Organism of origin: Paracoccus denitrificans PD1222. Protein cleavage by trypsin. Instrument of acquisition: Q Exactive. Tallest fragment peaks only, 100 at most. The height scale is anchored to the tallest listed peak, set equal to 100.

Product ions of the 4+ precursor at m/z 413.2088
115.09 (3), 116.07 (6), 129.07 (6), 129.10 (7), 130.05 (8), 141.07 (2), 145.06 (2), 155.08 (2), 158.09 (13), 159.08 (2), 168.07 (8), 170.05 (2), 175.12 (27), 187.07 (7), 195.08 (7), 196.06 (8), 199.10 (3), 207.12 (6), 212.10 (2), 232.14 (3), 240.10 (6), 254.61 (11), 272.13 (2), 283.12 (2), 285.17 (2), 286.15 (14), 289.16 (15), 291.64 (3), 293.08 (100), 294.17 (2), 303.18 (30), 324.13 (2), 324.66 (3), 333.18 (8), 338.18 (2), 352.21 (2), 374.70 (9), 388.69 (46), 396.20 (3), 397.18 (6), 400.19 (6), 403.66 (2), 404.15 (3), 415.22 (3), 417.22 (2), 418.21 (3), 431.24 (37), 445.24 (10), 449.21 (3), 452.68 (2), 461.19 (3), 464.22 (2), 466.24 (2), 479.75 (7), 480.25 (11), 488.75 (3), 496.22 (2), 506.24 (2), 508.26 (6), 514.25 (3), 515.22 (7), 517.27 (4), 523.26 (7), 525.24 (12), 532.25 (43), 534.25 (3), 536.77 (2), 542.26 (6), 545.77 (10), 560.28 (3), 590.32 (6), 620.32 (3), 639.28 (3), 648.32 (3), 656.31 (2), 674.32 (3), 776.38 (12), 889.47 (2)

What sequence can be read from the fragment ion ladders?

The precursor appears at m/z 413.2088 with charge 4+; its neutral mass is 1648.806 Da.

We read the y series from the C-terminus, starting from water plus a proton (19.018):
y1 175.12: +156.10 = R
y2 303.18: +128.06 = Q
y3 431.24: +128.06 = Q
y4 560.28: +129.04 = E
y ion 674.32: +114.04 = tentatively N, or G + G
Last y -> MH+ (whole peptide): 975.49 = a gap, not read here

b ions, from the N-terminus, starting at a proton (1.007):
b ion 187.07: +186.06 = a mass that would fit W, or A + D, or E + G
b ion 324.13: +137.06 = H
b ion 648.32: +324.19 = a gap, not read here
b ion 776.38: +128.06 = Q
b ion 889.47: +113.09 = L/I

Across the two ladders, b 889.47 to the complement of y 674.32: 87.03 = S

Result: <gap 186.06>H<gap 324.19>QLS<gap 114.04>EQQR, incomplete where a mass is shown. L stands for leucine or isoleucine, which have the same mass.

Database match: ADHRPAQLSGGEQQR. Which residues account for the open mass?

The gap of 186.06 is AD, calculated 186.064.
The gap of 324.19 is RPA, calculated 324.191.
The gap of 114.04 is GG, calculated 114.043.
Its calculated mass is 1648.803 Da, and the precursor gives 1648.806.

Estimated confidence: 0.99
What each peak is:
145.06	int SG
158.09	y1-NH3
159.08	a2
175.12	y1
187.07	b2
285.17	y2-H2O
286.15	y2-NH3
294.17	int HR
303.18	y2
324.13	b3
324.66	b6^2
388.69	b7^2
431.24	y3
445.24	b8^2
479.75	b9-H2O^2
488.75	b9^2
508.26	b10-H2O^2
517.27	b10^2
536.77	b11-H2O^2
542.26	y4-H2O
545.77	b11^2
560.28	y4
648.32	b6
656.31	y6-H2O
674.32	y6
776.38	b7
889.47	b8